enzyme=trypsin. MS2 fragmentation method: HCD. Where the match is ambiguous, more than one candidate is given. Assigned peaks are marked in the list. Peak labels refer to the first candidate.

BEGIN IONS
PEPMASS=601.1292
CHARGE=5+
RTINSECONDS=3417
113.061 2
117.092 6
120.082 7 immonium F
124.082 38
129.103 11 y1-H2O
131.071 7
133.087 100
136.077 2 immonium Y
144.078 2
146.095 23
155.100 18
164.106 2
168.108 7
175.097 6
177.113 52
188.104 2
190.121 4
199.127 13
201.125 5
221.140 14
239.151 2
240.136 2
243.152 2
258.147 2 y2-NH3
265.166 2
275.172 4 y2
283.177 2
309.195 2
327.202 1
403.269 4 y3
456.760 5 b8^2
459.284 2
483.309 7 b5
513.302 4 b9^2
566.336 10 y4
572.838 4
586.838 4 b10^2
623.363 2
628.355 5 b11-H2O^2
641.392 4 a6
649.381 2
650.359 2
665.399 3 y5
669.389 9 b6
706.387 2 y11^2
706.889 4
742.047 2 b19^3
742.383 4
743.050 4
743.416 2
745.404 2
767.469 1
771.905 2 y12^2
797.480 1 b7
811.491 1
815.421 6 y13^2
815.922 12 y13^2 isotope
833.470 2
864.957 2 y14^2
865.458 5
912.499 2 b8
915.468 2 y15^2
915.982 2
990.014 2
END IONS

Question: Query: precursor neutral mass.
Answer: From (m/z − 1.00728) × 5 we get 3000.610 Da.

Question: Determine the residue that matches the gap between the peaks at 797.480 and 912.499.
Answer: The match is aspartate (D): gap 115.019, residue mass 115.027.

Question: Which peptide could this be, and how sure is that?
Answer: GRVGLWKDIFTVSMNEKFDLVYKQK 0.99

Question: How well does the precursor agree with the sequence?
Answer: The theoretical value, m/z 601.1252, yields a relative error of +6.7 ppm.

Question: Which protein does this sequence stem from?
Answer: Sulfotransferase 4A1 (SULT4A1, Q9BR01), residues 248 to 272.

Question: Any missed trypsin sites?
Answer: Yes: after R2, K7, K17 and K23 (4 in all).